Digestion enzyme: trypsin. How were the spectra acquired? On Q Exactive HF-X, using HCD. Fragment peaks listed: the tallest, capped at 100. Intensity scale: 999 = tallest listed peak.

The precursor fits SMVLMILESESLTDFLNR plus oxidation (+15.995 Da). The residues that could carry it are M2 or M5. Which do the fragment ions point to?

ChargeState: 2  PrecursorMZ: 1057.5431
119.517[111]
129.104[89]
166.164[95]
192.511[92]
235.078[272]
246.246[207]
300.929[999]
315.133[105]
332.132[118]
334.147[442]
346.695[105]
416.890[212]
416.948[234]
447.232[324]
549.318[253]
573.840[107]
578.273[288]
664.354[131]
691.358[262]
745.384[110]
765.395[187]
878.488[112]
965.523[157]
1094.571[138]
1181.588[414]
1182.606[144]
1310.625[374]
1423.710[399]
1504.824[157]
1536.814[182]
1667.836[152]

With the modification on M2 there is a fit to b2 at 235.078, b3 at 334.147 and b4 at 447.232; with it on M5 there is not. The modification is located at M2, i.e. SM(ox)VLMILESESLTDFLNR.

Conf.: 0.99
Assigned peaks: 549.32 [y4], 664.35 [y5], 765.40 [y6], 878.49 [y7], 965.52 [y8], 1094.57 [y9], 1181.59 [y10], 1310.63 [y11], 1423.71 [y12], 1536.81 [y13], 1667.84 [y14], 235.08 [b2], 334.15 [b3], 447.23 [b4], 578.27 [b5], 691.36 [b6]